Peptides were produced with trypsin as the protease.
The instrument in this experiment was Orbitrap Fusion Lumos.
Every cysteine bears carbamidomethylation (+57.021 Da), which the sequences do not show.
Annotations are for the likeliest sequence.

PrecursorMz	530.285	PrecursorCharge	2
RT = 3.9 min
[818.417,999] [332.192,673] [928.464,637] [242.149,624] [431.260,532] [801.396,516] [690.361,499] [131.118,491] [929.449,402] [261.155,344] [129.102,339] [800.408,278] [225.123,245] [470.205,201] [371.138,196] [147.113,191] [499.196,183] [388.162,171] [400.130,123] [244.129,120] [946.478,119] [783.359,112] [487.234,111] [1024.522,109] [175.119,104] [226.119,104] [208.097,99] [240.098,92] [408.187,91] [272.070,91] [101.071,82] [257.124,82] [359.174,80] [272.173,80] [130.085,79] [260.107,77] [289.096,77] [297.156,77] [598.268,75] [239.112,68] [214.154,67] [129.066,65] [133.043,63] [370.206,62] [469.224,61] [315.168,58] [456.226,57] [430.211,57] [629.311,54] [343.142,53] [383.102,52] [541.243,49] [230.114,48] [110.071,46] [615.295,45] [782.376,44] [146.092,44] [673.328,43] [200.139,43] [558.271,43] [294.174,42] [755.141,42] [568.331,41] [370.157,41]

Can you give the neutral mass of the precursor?
1058.555 Da, which is the difference m/z − 1.00728 multiplied by 2.

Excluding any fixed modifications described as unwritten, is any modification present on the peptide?
No, none to report.

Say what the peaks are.
Imm-Q 101.071
y1-H2O 129.102
y1-NH3 130.085
Imm-C(cam) 133.043
y1 147.113
a2 214.154
b2-NH3 225.123
b2 242.149
y2-NH3 244.129
internal QQ 257.124
internal CV 260.107
y2 261.155
internal QC 289.096
y3-NH3 315.168
y3 332.192
internal CVV 359.174
b3 370.206
internal QCV 388.162
internal CVVA 430.211
y4 431.260
internal QCVV 487.234
b5 629.311
y6-NH3 673.328
y6 690.361
y7-NH3 801.396
y7 818.417
y8-NH3 929.449
y8 946.478

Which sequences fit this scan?
IQQCVVANK (0.99)

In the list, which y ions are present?
y1, y2, y3, y4, y6, y7 and y8.

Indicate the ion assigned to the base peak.
The signal at m/z 818.417 corresponds to y7, namely the last 7 residues (QCVVANK), charge 1+.

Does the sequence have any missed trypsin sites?
The peptide contains none.

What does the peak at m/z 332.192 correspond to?
For m/z 332.192, the assignment is y3: the last 3 residues (ANK), charge 1+.